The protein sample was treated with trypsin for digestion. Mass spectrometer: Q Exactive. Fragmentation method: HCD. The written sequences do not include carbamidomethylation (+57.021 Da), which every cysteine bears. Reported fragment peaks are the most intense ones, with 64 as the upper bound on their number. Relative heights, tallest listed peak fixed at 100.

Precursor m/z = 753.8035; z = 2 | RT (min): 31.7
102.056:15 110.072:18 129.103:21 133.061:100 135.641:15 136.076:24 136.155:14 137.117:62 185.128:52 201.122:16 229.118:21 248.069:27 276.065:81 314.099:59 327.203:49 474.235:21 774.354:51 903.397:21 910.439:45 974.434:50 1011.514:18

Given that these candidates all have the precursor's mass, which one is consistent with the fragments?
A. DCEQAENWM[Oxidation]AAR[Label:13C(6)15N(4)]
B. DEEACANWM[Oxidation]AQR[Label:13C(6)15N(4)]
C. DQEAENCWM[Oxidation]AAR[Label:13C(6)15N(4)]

Choose A, DCEQAENWM[Oxidation]AAR[Label:13C(6)15N(4)]. b and y ions matched to peaks: 7 for A, 1 for B and 3 for C.

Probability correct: 0.98
What each peak is:
- 102.06: imm E
- 185.13: y1+
- 248.07: a2+
- 276.07: b2+
- 327.20: y3+
- 474.24: y4+
- 774.35: y6+
- 903.40: y7+
- 910.44: y8-CH4SO+
- 974.43: y8+